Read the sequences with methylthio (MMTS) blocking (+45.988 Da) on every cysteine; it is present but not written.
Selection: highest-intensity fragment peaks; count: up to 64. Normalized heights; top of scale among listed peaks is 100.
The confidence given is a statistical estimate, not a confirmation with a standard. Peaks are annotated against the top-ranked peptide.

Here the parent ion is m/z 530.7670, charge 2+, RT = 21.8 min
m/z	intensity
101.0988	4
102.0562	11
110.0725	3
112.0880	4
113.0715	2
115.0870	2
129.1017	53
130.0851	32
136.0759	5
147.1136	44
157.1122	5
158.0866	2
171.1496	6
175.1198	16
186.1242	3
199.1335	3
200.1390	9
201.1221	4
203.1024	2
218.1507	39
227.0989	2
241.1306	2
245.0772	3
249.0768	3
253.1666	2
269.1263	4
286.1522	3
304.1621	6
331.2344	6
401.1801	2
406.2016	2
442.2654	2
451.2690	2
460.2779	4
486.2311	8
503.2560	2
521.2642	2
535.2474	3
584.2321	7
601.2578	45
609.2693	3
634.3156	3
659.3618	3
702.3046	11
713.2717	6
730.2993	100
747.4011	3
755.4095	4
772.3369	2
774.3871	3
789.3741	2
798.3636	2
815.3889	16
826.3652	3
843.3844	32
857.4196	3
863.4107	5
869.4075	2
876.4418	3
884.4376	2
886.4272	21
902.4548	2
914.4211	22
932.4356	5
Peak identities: {"102.0562": "E immonium", "112.0880": "R-NH3 immonium", "129.1017": "y1-H2O+", "130.0851": "y1-NH3+", "147.1136": "y1+", "200.1390": "y2-H2O+", "201.1221": "y2-NH3+", "218.1507": "y2+", "245.0772": "internal ED", "269.1263": "b2-NH3+", "286.1522": "b2+", "331.2344": "y3+", "442.2654": "y4-H2O+", "460.2779": "y4+", "486.2311": "b4+", "584.2321": "b5-NH3+", "601.2578": "b5+", "702.3046": "a6+", "713.2717": "b6-NH3+", "730.2993": "b6+", "815.3889": "a7+", "826.3652": "b7-NH3+", "843.3844": "b7+", "886.4272": "a8+", "914.4211": "b8+"}
Proposed peptide: REAEDEIAK
Confidence in the match: 0.99
Modified residues: none | Error: -0.2 ppm | Intensity explained: 79%

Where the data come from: The sample comes from Solanum tuberosum. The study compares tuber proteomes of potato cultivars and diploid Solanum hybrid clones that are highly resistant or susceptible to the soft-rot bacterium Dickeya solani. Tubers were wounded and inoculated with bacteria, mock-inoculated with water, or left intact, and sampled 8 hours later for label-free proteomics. Sample conditions: material: tuber tissue. The proteins underwent trypsin digestion. The instrument used was Q Exactive.